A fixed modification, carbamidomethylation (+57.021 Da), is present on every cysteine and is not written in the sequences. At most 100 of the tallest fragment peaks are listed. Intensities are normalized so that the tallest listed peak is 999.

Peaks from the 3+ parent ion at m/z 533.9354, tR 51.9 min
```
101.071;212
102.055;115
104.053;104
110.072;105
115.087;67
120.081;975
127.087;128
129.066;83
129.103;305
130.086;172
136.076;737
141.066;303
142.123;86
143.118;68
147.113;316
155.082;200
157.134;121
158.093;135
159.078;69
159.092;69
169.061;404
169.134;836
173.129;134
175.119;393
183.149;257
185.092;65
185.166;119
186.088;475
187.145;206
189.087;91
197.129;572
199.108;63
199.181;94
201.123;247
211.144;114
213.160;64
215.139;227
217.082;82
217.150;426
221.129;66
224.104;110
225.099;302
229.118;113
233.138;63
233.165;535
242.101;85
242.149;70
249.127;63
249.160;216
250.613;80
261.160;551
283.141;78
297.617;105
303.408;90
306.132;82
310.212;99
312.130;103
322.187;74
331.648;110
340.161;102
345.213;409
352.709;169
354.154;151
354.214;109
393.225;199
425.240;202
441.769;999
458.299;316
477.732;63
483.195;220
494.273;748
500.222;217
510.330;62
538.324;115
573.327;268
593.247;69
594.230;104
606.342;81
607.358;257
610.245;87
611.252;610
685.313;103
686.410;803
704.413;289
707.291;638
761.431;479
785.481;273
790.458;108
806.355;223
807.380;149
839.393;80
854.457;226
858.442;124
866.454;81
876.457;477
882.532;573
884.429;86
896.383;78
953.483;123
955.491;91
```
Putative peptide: SHSGNQLDGPITAFR, probability 99%
Mods: none; Error: +2.7 ppm; Cleavages seen: 12 of 14; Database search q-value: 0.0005; Source protein: Zymogen granule membrane protein 16 (Zg16, Q8K0C5); Protein's organism: Mus musculus; Measured neutral mass: 1598.784 Da
Fragment assignments:
y1	175.119
y2	322.187
y3	393.225
y4	494.273
y5	607.358
y6	704.413
y6^2+	352.709
y7	761.431
y8	876.457
b2	225.099
b3	312.130
b5	483.195
b5^2+	242.101
b6	611.252
b6^2+	306.132
b9	896.383
y1-NH3	158.093
y8-H2O	858.442
b6-H2O	593.247
b6-NH3	594.230
b6-NH3^2+	297.617
b7-NH3^2+	354.154
immonium Q	101.071
immonium H	110.072
immonium F	120.081

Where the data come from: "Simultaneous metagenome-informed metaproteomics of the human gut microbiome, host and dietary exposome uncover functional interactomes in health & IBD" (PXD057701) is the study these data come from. Species listed for the study: Homo sapiens and Mus musculus. The protease used was trypsin. Fragmentation technique: HCD.